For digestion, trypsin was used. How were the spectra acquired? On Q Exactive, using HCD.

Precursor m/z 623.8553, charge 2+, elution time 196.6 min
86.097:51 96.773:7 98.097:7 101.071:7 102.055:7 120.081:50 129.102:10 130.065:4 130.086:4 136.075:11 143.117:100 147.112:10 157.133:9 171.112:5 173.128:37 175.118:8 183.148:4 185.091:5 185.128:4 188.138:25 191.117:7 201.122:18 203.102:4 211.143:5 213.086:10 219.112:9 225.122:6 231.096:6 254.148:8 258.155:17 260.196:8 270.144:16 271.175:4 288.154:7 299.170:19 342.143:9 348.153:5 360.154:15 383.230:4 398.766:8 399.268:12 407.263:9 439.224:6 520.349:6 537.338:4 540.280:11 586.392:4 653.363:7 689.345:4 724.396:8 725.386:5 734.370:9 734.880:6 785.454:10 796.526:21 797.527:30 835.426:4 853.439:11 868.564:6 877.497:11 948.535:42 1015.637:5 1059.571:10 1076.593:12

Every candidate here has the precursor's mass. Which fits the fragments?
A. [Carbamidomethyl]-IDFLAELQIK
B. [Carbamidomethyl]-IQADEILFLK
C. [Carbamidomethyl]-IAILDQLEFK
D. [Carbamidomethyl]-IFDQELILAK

B fits best. Totals of matched b and y ions: 4 for A, 9 for B, 3 for C and 3 for D.

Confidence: 90%
What each peak is: imm L/I = 86.097, imm Q = 101.071, imm E = 102.055, imm F = 120.081, y1-H2O = 129.102, y1-NH3 = 130.086, a1 = 143.117, y1 = 147.112, b1 = 171.112, y2 = 260.196, a2 = 271.175, b2 = 299.170, y3 = 407.263, y4 = 520.349, y7 = 877.497, y8 = 948.535, y9-NH3 = 1059.571, y9 = 1076.593